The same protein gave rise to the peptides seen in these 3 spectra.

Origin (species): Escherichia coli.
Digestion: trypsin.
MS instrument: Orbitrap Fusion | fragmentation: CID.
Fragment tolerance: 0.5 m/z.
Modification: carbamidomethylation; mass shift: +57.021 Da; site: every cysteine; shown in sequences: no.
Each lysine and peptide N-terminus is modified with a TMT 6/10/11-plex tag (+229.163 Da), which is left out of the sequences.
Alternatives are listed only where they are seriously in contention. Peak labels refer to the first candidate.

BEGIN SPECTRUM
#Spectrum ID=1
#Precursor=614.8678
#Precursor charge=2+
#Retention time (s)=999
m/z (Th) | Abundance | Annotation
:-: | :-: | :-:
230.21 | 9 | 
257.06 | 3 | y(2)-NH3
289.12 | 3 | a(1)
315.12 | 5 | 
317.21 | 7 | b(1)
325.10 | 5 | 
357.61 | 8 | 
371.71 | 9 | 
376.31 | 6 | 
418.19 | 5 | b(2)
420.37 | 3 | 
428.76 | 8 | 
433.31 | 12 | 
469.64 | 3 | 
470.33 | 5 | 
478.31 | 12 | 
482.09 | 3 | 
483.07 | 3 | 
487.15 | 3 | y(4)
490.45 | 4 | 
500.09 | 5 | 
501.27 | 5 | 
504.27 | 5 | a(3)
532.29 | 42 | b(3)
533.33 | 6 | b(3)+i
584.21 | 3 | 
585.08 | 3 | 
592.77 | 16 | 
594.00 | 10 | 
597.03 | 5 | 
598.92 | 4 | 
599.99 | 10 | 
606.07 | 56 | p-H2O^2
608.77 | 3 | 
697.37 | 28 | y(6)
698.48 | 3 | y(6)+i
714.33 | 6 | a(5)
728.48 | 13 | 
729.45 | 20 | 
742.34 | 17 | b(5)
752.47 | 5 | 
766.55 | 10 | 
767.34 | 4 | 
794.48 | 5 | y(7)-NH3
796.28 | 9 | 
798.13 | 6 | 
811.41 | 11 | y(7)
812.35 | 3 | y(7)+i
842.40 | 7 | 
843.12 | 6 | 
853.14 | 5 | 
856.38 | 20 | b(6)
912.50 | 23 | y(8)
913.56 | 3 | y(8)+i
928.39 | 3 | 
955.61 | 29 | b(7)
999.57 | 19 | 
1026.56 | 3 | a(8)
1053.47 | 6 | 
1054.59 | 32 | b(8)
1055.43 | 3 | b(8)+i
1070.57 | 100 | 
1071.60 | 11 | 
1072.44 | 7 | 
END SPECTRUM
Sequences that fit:
#1 STNPINVVR (almost certain)

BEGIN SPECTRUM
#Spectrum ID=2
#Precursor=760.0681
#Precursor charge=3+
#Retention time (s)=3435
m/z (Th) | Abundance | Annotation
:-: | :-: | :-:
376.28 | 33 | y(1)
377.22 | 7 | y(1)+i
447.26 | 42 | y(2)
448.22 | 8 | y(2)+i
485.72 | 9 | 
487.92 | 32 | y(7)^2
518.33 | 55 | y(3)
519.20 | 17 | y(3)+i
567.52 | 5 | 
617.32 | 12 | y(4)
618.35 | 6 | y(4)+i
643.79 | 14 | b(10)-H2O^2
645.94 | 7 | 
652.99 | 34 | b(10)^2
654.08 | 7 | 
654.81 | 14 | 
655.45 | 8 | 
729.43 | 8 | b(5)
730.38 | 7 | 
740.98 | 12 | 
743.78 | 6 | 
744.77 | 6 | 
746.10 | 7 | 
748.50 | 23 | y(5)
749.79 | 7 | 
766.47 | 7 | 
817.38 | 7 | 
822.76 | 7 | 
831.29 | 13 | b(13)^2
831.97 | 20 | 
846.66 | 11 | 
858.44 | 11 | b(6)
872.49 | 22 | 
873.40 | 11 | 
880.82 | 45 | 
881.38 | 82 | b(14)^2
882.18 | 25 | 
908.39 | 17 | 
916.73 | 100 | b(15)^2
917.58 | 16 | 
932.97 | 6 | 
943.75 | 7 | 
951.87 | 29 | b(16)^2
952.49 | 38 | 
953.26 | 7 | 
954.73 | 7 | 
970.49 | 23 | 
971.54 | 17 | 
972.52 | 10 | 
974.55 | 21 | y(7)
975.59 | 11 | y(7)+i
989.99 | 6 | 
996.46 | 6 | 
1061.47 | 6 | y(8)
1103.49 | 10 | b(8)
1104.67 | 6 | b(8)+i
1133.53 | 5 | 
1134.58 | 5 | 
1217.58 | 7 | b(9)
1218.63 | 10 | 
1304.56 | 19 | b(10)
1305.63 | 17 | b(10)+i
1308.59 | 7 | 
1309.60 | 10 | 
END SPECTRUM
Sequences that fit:
#1 TIDGLENMNSPEMVAAK (almost certain)

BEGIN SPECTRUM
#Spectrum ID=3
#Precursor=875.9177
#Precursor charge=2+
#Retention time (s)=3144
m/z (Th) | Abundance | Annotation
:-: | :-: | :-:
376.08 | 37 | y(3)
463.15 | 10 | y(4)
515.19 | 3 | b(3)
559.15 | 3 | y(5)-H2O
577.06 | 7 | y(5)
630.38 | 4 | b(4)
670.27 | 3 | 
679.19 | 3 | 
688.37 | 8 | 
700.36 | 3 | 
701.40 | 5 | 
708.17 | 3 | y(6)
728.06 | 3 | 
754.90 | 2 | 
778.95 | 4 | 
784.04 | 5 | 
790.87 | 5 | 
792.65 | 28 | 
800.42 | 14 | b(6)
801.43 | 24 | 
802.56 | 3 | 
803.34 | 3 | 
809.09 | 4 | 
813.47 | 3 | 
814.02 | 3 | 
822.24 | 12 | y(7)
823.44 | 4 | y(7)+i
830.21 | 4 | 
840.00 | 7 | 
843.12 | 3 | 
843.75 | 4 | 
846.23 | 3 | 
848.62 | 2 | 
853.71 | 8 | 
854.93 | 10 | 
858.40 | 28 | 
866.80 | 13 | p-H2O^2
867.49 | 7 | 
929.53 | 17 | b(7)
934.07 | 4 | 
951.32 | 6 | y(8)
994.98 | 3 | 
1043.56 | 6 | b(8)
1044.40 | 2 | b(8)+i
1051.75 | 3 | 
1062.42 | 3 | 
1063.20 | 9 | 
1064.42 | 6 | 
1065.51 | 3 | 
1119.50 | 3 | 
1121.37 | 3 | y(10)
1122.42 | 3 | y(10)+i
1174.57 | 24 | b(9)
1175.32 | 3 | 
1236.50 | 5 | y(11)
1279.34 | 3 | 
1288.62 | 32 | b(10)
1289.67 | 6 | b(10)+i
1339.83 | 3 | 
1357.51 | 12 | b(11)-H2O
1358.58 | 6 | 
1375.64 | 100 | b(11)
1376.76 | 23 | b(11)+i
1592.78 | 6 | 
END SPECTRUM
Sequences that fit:
#1 ATIDGLENMNSPEM (almost certain)

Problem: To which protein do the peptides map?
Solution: Small ribosomal subunit protein uS5 (rpsE, P0A7W3).

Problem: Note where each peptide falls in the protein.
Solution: STNPINVVR (130-138), ATIDGLENMNSPEM (139-152), TIDGLENMNSPEMVAAK (140-156).

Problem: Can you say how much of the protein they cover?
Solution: The peptides include 27 of the 167 residues of the protein (16%).